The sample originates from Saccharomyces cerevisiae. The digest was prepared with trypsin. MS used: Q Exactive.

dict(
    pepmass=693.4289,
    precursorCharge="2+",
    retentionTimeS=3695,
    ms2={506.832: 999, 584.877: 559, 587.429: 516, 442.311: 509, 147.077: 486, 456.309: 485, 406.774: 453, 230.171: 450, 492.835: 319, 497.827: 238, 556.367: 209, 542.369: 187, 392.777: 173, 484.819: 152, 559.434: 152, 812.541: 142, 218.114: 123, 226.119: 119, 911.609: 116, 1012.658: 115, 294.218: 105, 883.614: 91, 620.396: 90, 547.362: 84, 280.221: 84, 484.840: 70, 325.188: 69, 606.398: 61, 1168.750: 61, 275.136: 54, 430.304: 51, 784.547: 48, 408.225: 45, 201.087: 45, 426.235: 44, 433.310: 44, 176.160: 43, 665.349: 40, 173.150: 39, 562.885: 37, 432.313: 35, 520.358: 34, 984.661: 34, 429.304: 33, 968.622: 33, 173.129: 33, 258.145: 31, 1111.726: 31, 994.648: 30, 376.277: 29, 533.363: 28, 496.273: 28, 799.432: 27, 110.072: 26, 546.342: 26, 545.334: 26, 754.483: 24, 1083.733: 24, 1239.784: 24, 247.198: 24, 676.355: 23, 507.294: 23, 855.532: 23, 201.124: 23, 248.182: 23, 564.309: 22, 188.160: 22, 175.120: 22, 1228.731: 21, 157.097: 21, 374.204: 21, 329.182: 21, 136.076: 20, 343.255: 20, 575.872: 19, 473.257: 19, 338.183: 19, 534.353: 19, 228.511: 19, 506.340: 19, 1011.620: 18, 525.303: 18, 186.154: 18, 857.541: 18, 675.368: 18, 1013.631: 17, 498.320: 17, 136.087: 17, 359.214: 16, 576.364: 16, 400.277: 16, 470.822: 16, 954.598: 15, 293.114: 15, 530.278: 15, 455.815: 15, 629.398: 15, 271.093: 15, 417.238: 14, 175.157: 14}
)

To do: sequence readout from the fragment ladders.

Precursor at m/z 693.4289 and 2+, hence neutral mass 1384.843 Da.

y series, read from the C-terminus, starting from water plus a proton (19.018):
y1 147.077: +128.059 = Q
y2 218.114: +71.037 = A
y3 275.136: +57.022 = G
y4 374.204: +99.068 = V
y? 799.432: +425.228 = a gap of unknown composition
MH+ - last y ion: 586.42 = K(+229.16) with the terminal +229.16

b ions: N-terminus first, starting mass one proton (1.007):
b1 587.429: +586.422 = K(+229.16) with the terminal +229.16
b3 812.541: +225.112 = maybe P + Q; order not shown
b4 911.609: +99.068 = V
b5 1012.658: +101.049 = T
b6 1111.726: +99.068 = V
b7 1168.750: +57.024 = G
b8 1239.784: +71.034 = A
Gap between the last b ion and the whole peptide (MH+, less water): 128.06 = Q

Reading, N- to C-terminus: [+229.1629]-K[+229.1629][225.112 Da]VTVGAQ (unresolved stretches are given as masses).

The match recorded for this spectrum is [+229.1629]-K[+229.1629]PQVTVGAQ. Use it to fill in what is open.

PQ accounts for the 225.112 gap (calc. 225.111).
Whole peptide: calculated 1384.844 Da, measured 1384.843.

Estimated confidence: almost certain, 99%
Peak labels: 506.832 b5++ | 584.877 b7++ | 587.429 b1 | 147.077 y1 | 456.309 b4++ | 230.171 cleaved tag | 497.827 b5-H2O++ | 556.367 b6++ | 559.434 a1 | 812.541 b3 | 218.114 y2 | 226.119 int. PQ | 911.609 b4 | 1012.658 b5 | 883.614 a4 | 620.396 b8++ | 547.362 b6-H2O++ | 325.188 int. PQV | 1168.750 b7 | 275.136 y3 | 784.547 a3 | 201.087 y2-NH3 | 426.235 int. PQVT | 984.661 a5 | 173.129 int. VT-CO | 258.145 int. TVG | 1111.726 b6 | 994.648 b5-H2O | 799.432 y8 | 1083.733 a6 | 1239.784 b8 | 201.124 int. VT | 157.097 int. VG | 374.204 y4 | 329.182 int. QVT | 575.872 b7-H2O++ | 525.303 int. PQVTV | 498.320 b5-NH3++ | 576.364 b7-NH3++